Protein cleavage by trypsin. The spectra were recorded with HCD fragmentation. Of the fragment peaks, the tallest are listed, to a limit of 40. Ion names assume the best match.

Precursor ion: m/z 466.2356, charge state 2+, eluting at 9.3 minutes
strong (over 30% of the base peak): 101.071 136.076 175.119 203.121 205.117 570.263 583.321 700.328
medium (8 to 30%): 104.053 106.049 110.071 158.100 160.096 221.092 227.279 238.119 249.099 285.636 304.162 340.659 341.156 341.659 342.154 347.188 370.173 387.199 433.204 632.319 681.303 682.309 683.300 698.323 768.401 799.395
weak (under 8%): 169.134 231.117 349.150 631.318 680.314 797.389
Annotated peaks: 175.119 [y1+]; 387.199 [y3+]; 583.321 [y5+]; 768.401 [y7+]; 221.092 [b2+]; 349.150 [b3+]; 370.173 [y3-NH3+]; 347.188 [y6-H2O++]; 101.071 [Q immonium]; 136.076 [Y immonium]
Ranking:
1. YGQPVPDR (0.98)
Theoretical neutral mass: 930.4559 Da; Precursor neutral mass: 930.457 Da; Order not fixed by the main ion series: P4-V5, P6-D7
Likely interfering peptide: MVQHEER/2 at m/z 464.72, with 231.117 [b2+]; 304.162 [y2+]; 433.204 [y3+]; 570.263 [y4+]; 698.323 [y5+]; 797.389 [y6+]